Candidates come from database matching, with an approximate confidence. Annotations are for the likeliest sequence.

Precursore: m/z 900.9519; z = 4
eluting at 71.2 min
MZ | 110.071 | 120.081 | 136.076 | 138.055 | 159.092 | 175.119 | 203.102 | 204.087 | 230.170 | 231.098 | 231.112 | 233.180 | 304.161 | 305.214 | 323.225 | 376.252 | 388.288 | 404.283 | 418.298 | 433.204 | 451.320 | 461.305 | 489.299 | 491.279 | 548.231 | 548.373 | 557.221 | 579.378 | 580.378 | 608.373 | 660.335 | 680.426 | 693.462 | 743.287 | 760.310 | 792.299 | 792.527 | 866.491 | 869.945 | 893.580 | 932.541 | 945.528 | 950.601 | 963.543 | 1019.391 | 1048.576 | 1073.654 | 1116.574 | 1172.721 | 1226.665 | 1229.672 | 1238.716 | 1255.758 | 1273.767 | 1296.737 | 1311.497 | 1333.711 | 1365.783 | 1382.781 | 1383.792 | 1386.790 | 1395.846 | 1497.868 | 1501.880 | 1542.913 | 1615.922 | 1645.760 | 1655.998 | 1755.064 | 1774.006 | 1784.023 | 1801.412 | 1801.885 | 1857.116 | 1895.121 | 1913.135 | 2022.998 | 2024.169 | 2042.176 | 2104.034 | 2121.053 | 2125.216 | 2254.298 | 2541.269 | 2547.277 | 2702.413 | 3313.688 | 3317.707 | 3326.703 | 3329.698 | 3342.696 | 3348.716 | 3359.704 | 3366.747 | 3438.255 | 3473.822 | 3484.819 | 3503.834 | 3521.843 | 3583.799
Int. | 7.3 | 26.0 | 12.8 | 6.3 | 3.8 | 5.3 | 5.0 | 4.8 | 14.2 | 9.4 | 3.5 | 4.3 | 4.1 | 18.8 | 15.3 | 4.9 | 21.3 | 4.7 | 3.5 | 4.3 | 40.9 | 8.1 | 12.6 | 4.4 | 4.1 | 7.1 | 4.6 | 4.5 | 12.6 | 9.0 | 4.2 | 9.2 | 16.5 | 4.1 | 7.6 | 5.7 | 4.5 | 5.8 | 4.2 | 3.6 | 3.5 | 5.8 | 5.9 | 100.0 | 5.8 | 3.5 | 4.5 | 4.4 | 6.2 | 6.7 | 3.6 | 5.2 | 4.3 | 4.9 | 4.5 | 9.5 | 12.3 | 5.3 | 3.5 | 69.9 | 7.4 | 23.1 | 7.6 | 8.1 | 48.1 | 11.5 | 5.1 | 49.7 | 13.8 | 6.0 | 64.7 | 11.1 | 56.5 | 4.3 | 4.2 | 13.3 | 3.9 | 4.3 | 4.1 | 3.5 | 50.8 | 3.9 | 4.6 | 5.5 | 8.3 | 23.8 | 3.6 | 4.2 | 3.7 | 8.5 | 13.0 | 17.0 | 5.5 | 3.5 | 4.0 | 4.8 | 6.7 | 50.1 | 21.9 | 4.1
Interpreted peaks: 120.081 = Imm-F, 136.076 = Imm-Y, 203.102 = a2, 231.098 = b2, 305.214 = tag ion, 451.320 = y1, 557.221 = b6-H2O, 579.378 = y2, 680.426 = y3, 693.462 = internal IFK[+304.2071], 743.287 = b8-NH3, 760.310 = b8, 792.527 = internal VIFK[+304.2071], 866.491 = y5, 945.528 = y6-H2O, 963.543 = y6, 1019.391 = b11, 1311.497 = b13, 1395.846 = y7, 1542.913 = y8, 1655.998 = y9, 1755.064 = y10, 1895.121 = y12-H2O, 1913.135 = y12, 2024.169 = y13-H2O, 2042.176 = y13, 2125.216 = y14-H2O
Candidate: TEDGTANAGSDYEFTEGTVIFK[+304.2071]PGETQK[+304.2071]
Assignment confidence: confident
PTMs: a TMTpro tag on K22 and a TMTpro tag on K28
Monoisotopic mass: 3599.7764 Da
Precursor mass error: +0.6 ppm
Bond coverage: 15 of 27
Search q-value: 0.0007
Protein's organism: Rattus norvegicus
Stretches of unproven order: T1-E2, D3-A8, G9-D11, Y12-E13, F14-T15, G17-T18, G24-E25

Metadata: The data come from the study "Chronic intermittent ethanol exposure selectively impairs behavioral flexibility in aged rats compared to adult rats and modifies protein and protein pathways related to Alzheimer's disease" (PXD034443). Sample source (organism): Rattus norvegicus. Recorded for this sample: material: hippocampus; time: young adult (8 weeks old at start); tmt mix: ethanol gavage and water gavage rats; fraction: 17. Proteins were digested with trypsin. Spectra from Q Exactive HF.